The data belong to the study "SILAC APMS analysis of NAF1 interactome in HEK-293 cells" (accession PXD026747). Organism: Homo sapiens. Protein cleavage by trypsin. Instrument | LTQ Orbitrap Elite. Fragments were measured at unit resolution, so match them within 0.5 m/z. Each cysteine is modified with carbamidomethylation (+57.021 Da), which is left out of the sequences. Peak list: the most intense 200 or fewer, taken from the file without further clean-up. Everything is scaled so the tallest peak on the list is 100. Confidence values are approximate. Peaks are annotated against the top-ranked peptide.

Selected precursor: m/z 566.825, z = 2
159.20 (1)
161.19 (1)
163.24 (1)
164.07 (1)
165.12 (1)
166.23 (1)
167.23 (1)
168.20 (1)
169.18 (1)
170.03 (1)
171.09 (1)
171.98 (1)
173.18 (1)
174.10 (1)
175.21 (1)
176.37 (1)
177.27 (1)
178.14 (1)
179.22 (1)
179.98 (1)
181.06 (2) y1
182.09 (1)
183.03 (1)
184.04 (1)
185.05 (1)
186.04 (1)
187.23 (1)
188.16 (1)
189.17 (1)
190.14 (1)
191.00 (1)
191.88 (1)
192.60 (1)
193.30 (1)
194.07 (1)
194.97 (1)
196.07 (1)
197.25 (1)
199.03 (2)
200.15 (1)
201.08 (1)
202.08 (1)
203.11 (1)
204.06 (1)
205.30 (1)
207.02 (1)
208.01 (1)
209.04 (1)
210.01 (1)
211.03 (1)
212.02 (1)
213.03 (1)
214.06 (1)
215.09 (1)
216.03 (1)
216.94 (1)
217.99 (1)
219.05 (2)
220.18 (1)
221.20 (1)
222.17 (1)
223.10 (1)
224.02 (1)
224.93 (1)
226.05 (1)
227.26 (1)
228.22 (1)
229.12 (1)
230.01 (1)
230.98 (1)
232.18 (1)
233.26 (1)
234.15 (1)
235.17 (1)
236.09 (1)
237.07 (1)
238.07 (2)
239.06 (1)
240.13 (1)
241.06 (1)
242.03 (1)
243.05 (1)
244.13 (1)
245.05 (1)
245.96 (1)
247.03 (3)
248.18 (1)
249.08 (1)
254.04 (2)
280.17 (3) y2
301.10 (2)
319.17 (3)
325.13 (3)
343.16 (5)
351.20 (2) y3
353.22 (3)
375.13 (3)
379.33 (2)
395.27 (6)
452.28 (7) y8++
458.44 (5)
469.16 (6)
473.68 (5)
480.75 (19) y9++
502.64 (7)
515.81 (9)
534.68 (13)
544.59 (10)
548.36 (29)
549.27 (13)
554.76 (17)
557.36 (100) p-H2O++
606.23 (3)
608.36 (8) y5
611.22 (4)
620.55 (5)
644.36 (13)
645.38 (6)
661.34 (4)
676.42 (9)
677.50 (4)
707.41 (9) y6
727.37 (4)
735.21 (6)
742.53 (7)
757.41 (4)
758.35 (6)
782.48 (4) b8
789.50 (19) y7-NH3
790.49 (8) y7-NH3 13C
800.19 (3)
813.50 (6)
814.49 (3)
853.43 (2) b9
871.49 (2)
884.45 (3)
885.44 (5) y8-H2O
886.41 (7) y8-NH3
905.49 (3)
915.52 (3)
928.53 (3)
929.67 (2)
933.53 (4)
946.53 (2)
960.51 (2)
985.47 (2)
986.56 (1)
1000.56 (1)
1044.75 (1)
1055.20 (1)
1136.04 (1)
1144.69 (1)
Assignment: ATGPVVEQAVR[Label:13C(6)]
Assignment confidence: 99%
Mods: a heavy SILAC label on R11; Molecular formula: C42[13C]6H83N15O16; Share of listed intensity explained: 39%; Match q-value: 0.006; Protein: Probable ATP-dependent RNA helicase DDX56 (DDX56, Q9NY93); Protein positions: 74-84; Species: Homo sapiens